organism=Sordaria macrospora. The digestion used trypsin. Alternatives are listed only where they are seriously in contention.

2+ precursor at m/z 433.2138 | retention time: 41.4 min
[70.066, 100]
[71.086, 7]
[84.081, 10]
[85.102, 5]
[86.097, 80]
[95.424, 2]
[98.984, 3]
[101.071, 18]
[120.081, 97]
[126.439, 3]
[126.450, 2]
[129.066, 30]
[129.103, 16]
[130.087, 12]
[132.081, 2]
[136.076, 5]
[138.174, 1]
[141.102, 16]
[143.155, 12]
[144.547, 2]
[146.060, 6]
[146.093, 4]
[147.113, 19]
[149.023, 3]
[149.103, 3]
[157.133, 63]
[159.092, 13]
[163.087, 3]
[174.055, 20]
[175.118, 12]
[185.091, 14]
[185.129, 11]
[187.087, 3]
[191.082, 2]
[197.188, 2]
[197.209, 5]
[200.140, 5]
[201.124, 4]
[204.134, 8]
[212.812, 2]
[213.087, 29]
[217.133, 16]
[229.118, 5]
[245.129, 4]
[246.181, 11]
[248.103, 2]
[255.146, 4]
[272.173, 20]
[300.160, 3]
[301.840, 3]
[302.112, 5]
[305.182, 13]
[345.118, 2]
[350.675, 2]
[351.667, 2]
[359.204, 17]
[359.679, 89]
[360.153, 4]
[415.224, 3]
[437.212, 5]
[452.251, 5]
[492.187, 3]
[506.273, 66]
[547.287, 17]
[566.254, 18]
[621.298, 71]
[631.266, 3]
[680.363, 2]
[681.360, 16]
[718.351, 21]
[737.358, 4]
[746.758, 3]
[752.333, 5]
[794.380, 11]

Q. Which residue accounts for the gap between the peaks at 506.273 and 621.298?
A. The spacing comes out at 115.025. That corresponds to aspartate (D), residue mass 115.027.

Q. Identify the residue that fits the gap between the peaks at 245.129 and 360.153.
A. The gap comes to 115.024. The residue that fits is aspartate (D), residue mass 115.027.

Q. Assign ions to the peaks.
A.
70.066: P immonium
120.081: F immonium
359.679: y6++
621.298: y5
506.273: y4
213.087: int PD
718.351: y6
272.173: y2
359.204: y3
217.133: a2
185.091: int SP
175.118: y1
255.146: y2-NH3
245.129: b2
360.153: b3
350.675: y6-H2O++

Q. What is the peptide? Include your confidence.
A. FPDFSPR
Certainty: confident, 99%
Other possibilities: n/a

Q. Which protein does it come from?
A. NACHT domain-containing protein (SMACR_08827, A0A8S8ZBM0), residues 1357 to 1363.

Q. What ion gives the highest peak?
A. m/z 70.066 is labelled P immonium, which refers to the immonium ion of proline.

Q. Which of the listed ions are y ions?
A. y1, y2, y3, y4, y5 and y6.

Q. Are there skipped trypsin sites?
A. Missed cleavages: none.